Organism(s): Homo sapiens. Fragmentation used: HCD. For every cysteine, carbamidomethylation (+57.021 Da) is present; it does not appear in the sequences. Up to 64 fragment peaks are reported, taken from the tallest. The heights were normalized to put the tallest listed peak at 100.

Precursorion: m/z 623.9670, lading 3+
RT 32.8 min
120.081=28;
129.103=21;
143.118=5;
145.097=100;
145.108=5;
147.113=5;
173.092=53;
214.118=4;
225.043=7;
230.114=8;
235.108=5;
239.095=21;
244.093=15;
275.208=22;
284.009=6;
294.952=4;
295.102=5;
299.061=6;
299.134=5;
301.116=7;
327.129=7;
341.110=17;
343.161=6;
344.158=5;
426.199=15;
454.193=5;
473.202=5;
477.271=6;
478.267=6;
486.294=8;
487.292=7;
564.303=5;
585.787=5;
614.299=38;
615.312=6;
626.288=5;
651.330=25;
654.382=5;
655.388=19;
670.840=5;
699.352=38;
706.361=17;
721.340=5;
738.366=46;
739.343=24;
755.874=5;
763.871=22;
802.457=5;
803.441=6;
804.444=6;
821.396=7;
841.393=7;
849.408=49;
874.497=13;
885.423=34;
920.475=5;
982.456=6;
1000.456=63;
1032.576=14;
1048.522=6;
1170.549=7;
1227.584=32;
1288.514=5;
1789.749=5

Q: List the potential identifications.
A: TAGNEGLGGIDFSSSSDKK
Match confidence: 99%

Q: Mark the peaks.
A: 145.097 (a2+), 1000.456 (y9+), 173.092 (b2+), 849.408 (y17++), 738.366 (y7+), 614.299 (y12++), 699.352 (y14++), 885.423 (y8+), 1227.584 (y12+), 120.081 (F immonium), 651.330 (y6+), 739.343 (b9-H2O+), 275.208 (y2+), 763.871 (y15++), 129.103 (y1-H2O+), 244.093 (internal NE), 230.114 (b3+), 301.116 (internal GNE), 327.129 (b4-NH3+), 1170.549 (y11+), 477.271 (y4+), 982.456 (y9-H2O+), 343.161 (internal GGID), 344.158 (b4+), 585.787 (y11++), 721.340 (y7-NH3+), 564.303 (y5+), 670.840 (y13++), 235.108 (internal FS), 473.202 (b5+), 626.288 (b7-NH3+), 147.113 (y1+)

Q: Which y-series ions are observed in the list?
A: y1, y2, y4, y5, y6, y7, y8, y9, y11, y12, y13, y14, y15 and y17.

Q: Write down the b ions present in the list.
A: b2, b3, b4 and b5.

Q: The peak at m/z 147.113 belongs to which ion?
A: It is y1+ at m/z 147.113: the last residue (K), charge 1+.

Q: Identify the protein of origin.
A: Nucleoporin p58/p45 (NUP58, Q9BVL2), residues 210 to 228.